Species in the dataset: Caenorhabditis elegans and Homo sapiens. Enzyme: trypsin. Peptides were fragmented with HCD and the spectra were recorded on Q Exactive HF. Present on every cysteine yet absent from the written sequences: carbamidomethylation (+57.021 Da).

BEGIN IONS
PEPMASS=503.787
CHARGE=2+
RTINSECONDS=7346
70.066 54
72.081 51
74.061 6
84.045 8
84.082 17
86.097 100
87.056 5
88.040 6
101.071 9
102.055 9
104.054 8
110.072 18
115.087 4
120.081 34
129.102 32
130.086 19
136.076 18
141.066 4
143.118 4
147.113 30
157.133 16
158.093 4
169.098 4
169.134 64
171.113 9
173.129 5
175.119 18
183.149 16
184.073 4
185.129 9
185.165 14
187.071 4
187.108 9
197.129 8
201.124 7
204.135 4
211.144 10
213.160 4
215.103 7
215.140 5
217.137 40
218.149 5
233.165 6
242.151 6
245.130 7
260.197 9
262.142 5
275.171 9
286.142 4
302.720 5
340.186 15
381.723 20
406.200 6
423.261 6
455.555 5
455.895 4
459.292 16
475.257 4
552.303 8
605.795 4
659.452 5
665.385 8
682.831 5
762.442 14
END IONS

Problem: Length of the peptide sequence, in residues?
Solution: It contains 8 residues.

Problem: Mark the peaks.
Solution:
- imm. P, 70.07
- imm. E-H2O, 84.05
- imm. K-NH3, 84.08
- imm. L/I, 86.10
- imm. E, 102.06
- imm. M, 104.05
- y1-H2O, 129.10
- y1-NH3, 130.09
- imm. Y, 136.08
- y1, 147.11
- a2, 217.14
- b2, 245.13
- y2, 260.20
- internal-PLE, 340.19
- y6++, 381.72
- internal-LEY, 406.20
- y3, 423.26
- y4, 552.30
- y5, 665.39
- y6, 762.44

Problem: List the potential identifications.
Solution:
1. LMPLEYLK: confident

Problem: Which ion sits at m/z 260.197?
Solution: The ion at m/z 260.197 is y2, corresponding to the last 2 residues (LK), charge 1+.